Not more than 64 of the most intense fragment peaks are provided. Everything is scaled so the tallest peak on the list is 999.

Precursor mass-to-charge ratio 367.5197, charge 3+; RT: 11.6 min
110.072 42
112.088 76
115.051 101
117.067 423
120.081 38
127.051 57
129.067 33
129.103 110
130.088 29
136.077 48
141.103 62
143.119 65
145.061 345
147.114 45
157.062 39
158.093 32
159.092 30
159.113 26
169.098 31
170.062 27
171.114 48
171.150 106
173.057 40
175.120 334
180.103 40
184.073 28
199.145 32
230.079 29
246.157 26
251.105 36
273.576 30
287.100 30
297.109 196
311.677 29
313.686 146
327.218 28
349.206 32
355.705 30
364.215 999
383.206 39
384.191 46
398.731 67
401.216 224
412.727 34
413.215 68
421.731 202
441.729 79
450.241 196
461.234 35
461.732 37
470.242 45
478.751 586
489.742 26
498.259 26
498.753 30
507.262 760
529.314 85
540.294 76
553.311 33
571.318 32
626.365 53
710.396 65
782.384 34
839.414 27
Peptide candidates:
  SGGGN(deam)GLRPER: 0.99
Theoretical neutral mass: 1099.5370 Da | Precursor mass error: +0.2 ppm | Matched intensity: 76% | Bonds covered: 7 of 10 | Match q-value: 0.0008
Peak labels: {"y6++": 364.215, "y10++": 507.262, "y9++": 478.751, "a2": 117.067, "b2": 145.061, "y1": 175.120, "y3": 401.216, "y7++": 421.731, "y8++": 450.241, "int. GG": 115.051, "y8-NH3++": 441.729, "Imm-R-NH3": 112.088, "y4-NH3": 540.294, "y7-NH3++": 413.215, "int. GL-CO": 143.119, "y6-NH3": 710.396, "b2-H2O": 127.051, "int. GL": 171.114, "y3-NH3": 384.191, "y9-NH3++": 470.242, "int. GN(deam)": 173.057, "y3-H2O": 383.206, "y7-H2O++": 412.727, "y1-NH3": 158.093, "int. GGGN(deam)": 287.100, "y10-NH3++": 498.753, "y6-NH3++": 355.705, "int. GGN(deam)": 230.079, "b3-H2O": 184.073, "int. GLR": 327.218, "y10-H2O++": 498.259}

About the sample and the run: In terms of species, the sample is from Marchantia polymorpha. Proteins were subjected to digestion with trypsin. Peptides were fragmented with HCD and the spectra were recorded on Q Exactive.